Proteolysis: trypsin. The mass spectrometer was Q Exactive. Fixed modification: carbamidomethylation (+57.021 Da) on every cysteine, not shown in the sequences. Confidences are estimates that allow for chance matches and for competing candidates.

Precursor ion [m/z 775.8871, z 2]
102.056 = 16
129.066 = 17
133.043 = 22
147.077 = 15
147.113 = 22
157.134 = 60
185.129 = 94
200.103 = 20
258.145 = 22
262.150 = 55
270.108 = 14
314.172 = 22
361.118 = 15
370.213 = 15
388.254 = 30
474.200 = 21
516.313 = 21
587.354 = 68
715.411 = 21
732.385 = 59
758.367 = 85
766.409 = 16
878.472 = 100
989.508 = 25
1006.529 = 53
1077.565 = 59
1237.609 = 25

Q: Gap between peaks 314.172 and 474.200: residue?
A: For a gap of 160.028, the match is cysteine (C) with carbamidomethylation, with residue mass 160.031.

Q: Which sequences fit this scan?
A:
1) LAECAQYQAQLQK (very strong)

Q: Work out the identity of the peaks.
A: 102.06 is imm E; 133.04 is imm C(cam); 147.11 is y1+; 157.13 is a2+; 185.13 is b2+; 200.10 is int AQ; 258.15 is y2-NH3+; 314.17 is b3+; 361.12 is int AEC; 388.25 is y3+; 474.20 is b4+; 516.31 is y4+; 587.35 is y5+; 715.41 is y6+; 878.47 is y7+; 989.51 is y8-NH3+; 1006.53 is y8+; 1077.57 is y9+; 1237.61 is y10+

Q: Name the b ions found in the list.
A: b2, b3 and b4.

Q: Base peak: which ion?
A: m/z 878.472 is y7+: the last 7 residues (YQAQLQK), charge 1+.

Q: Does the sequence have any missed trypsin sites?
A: None were missed.